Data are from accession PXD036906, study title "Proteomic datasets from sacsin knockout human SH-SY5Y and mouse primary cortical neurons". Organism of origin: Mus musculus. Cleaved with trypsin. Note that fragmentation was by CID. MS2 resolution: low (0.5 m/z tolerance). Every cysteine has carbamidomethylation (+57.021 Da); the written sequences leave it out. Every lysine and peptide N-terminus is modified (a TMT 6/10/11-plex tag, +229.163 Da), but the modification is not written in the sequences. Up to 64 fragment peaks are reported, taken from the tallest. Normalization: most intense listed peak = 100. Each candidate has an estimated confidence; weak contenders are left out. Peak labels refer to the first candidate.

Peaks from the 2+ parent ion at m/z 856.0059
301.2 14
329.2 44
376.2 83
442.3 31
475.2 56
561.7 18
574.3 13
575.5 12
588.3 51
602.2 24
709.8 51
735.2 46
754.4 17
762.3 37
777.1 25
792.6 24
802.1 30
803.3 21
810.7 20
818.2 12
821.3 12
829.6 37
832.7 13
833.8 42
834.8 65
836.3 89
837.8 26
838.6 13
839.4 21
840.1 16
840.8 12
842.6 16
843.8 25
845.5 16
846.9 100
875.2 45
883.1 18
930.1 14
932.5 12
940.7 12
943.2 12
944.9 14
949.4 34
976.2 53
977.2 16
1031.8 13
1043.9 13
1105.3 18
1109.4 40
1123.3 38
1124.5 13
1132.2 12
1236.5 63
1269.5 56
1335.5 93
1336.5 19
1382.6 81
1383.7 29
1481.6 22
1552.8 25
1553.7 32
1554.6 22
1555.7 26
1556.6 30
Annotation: y1 +K at 376.2, y3 +LV at 588.3, y4 +F at 735.2, y5 +T at 836.3, y6 +L at 949.4, y7 +C at 1109.4, y8 +C at 1269.5, y9 +L at 1382.6, b1 +V at 329.2, b2 +L at 442.3, b3 +C at 602.2, b4 +C at 762.3, b5 +L at 875.2, b6 +T at 976.2, b7 +F at 1123.3, b8 +L at 1236.5, b9 +V at 1335.5, y6-NH3 at 932.5, b7-H2O at 1105.3, a1 at 301.2, y2 or y6^2 at 475.2, p-H2O^2 at 846.9, b6 13C at 977.2, b7 13C at 1124.5, b9 13C at 1336.5, y9 13C at 1383.7
Suggested sequence: VLCCLTFLVK
Match probability: 99%
Other possibilities: none
Modified residues: only the fixed ones | Formula: C73[13C]8H137N15[15N]2O18S2 | Theoretical neutral mass: 1709.9978 Da | Mass error: -0.3 ppm | Share of listed intensity explained: 59% | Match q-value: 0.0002 | Observed mass: 1709.997 Da